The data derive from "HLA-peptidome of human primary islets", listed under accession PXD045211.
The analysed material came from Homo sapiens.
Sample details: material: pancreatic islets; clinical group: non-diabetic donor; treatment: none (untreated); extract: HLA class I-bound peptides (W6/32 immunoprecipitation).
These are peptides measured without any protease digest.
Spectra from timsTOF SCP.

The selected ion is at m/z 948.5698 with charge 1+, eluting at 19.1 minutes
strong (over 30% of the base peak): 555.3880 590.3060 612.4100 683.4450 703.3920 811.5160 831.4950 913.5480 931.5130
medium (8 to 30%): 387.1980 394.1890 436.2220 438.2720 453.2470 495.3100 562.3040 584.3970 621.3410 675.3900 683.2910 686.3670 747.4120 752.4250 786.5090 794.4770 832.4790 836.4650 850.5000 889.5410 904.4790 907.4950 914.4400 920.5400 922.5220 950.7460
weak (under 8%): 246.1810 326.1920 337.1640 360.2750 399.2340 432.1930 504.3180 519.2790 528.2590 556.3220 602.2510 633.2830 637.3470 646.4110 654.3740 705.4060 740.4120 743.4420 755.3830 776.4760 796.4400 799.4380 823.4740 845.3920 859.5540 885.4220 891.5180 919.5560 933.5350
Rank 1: HQAGPVIKV, 0.99
Mods: none
Monoisotopic mass: 947.5553 Da
Intensity explained: 52%
Bond coverage: 7 of 8
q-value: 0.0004
From protein: RNA-binding protein 7 (RBM7, Q9Y580)
Location: 31-39
Residues the ladder does not order: P5-V6
Explained peaks: 246.18 [y2], 555.39 [y5], 612.41 [y6], 683.45 [y7], 811.52 [y8], 337.16 [b3], 394.19 [b4], 590.31 [b6], 703.39 [b7], 831.50 [b8], 794.48 [y8-NH3], 686.37 [b7-NH3], 562.30 [a6], 675.39 [a7]